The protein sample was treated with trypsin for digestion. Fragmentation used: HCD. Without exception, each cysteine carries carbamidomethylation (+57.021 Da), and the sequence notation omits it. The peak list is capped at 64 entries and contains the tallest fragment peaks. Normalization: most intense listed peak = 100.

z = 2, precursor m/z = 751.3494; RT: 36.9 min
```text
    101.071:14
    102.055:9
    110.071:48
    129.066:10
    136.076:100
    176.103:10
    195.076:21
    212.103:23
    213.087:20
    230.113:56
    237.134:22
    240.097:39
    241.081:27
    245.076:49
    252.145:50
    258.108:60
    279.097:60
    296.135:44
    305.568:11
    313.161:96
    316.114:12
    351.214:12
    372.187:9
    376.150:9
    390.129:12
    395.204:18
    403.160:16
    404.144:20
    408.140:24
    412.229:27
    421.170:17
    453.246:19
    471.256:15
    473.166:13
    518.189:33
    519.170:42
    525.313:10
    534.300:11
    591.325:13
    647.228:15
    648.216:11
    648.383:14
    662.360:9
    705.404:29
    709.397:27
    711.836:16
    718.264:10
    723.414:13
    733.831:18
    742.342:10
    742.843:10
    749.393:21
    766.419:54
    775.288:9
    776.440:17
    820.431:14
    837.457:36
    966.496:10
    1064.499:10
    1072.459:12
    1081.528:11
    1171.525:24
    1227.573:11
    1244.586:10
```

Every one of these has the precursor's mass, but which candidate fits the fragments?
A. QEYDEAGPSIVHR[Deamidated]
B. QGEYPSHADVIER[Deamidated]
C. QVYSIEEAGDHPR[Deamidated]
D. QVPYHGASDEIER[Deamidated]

A.

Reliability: 90%
Identified fragments:
136.08,immonium Y
313.16,y2
258.11,b2
279.10,int. YD
230.11,a2
766.42,y7
245.08,int. DE
110.07,immonium H
296.14,y2-NH3
519.17,b4-NH3
240.10,b2-H2O
837.46,y8
518.19,b4-H2O
412.23,y3
241.08,b2-NH3
709.40,y6
1171.53,b11-H2O
408.14,int. EYD
237.13,int. VH
749.39,y7-NH3
404.14,b3-NH3
395.20,y3-NH3
421.17,b3
403.16,b3-H2O
647.23,b5-H2O
101.07,a1
820.43,y8-NH3
316.11,int. DEA
1072.46,b10-H2O
390.13,int. EYD-H2O
1081.53,y10
648.22,b5-NH3
534.30,int. PSIVH
1064.50,y10-NH3
525.31,y4
718.26,b6-H2O
176.10,y1
742.84,precursor-H2O++ isotope
129.07,int. AG
742.34,precursor-H2O++
966.50,y9
1244.59,y11
775.29,b7-H2O
102.06,immonium E